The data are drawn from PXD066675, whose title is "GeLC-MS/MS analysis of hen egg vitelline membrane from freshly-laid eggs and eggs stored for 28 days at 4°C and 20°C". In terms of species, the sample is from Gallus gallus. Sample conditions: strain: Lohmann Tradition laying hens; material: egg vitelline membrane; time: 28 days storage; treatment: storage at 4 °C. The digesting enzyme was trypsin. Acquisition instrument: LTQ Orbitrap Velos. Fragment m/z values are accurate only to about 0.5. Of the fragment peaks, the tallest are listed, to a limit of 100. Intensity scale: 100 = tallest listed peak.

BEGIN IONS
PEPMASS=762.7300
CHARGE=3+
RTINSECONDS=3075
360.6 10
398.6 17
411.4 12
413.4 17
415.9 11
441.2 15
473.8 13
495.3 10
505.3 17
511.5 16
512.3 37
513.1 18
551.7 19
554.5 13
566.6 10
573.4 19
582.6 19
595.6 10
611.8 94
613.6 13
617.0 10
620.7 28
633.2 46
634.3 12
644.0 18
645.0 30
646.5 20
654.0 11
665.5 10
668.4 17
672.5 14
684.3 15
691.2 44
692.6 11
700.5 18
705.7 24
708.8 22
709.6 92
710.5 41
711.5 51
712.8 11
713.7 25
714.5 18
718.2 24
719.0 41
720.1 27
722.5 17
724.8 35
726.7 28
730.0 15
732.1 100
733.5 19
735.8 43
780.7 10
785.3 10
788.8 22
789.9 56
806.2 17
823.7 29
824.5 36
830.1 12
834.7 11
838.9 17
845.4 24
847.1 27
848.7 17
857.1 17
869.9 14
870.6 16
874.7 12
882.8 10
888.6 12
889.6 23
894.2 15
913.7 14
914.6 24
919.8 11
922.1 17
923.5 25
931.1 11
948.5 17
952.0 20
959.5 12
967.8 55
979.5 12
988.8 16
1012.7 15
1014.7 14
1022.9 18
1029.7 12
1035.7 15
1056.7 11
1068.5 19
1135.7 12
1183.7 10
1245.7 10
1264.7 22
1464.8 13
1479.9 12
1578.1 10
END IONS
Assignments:
- 411.4: y3
- 512.3: y4
- 611.8: y5
- 823.7: y7
- 869.9: y15 2+
- 967.8: y17 2+
- 691.2: y18 3+
- 1135.7: b11
- 1264.7: b12
- 633.2: b12 2+
- 668.4: b13 2+
- 732.1: b14 2+
- 838.9: b16 2+
- 1056.7: b20 2+
- 711.5: y12-H2O 2+
- 495.3: y4-NH3 or b10-H2O 2+
Rank 1: AGSHPVAVQC(cam)QEAQLVVTVHR
Conf.: 99%
Precursor error: -0.7 ppm
Matched intensity: 27%
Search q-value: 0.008
Measured neutral mass: 2285.168 Da
Cleavage: one end was not made by the enzyme
Residues the ladder does not order: A1-S3, P5-V6, A7-Q11, L15-V16, V19-H20